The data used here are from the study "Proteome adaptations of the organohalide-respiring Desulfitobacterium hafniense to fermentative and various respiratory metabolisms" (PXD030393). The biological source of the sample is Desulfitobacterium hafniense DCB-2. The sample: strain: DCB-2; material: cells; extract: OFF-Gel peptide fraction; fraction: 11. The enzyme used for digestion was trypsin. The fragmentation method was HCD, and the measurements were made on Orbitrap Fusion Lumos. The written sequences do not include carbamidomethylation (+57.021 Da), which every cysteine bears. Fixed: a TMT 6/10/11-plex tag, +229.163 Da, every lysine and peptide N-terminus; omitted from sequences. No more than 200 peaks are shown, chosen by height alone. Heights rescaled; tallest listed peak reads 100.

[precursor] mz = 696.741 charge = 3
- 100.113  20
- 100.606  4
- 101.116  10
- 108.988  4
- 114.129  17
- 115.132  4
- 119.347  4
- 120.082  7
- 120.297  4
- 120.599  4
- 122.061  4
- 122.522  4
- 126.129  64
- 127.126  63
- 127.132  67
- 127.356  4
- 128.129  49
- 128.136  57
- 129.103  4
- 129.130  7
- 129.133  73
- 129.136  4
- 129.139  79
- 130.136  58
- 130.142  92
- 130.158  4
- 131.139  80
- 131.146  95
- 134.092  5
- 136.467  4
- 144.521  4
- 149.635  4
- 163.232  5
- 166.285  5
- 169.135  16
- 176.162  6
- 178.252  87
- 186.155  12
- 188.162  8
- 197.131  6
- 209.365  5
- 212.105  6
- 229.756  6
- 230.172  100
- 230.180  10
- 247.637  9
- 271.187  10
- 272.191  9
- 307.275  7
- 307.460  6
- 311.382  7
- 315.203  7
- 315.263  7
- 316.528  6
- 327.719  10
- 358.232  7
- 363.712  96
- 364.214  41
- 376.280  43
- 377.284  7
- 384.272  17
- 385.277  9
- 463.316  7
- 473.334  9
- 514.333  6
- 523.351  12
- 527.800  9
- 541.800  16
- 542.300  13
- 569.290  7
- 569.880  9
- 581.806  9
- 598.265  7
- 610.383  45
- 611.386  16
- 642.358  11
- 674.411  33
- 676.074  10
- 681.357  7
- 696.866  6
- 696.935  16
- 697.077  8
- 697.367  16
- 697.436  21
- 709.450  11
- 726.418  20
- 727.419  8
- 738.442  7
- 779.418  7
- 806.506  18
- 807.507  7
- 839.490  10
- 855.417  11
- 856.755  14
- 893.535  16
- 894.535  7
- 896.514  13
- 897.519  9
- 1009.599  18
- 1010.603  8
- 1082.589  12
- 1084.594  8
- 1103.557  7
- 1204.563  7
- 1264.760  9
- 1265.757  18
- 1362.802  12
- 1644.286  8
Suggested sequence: QRPN[Deamidated]GIGEISPVSFK, secure
Modified residues: deamidation on N4; Share of listed intensity explained: 65%; Bonds covered: 11 of 14; From protein: CRISPR-associated protein TM1801 (Dhaf_2185, B8FSK8); Residues: 33-47; Observed mass: 2087.201 Da
Assignments: imm F (120.082), reporter (126.129), reporter (127.126), reporter (127.132), reporter (128.129), reporter (128.136), reporter (129.130), reporter (129.133), reporter (129.136), reporter (129.139), reporter (130.136), reporter (130.142), reporter (131.139), reporter (131.146), intact tag (230.172), b1 (358.232), b4^2+ (363.712), b4^2+ iso1 (364.214), y1 (376.280), y1 iso1 (377.284), b2 (514.333), y2 (523.351), b8^2+ (541.800), b8^2+ iso1 (542.300), y3 (610.383), y3 iso1 (611.386), y4 (709.450), b4 (726.418), b4 iso1 (727.419), y5 (806.506), y5 iso1 (807.507), y6 (893.535), y6 iso1 (894.535), b6 (896.514), b6 iso1 (897.519), b8 (1082.589), y11 (1362.802)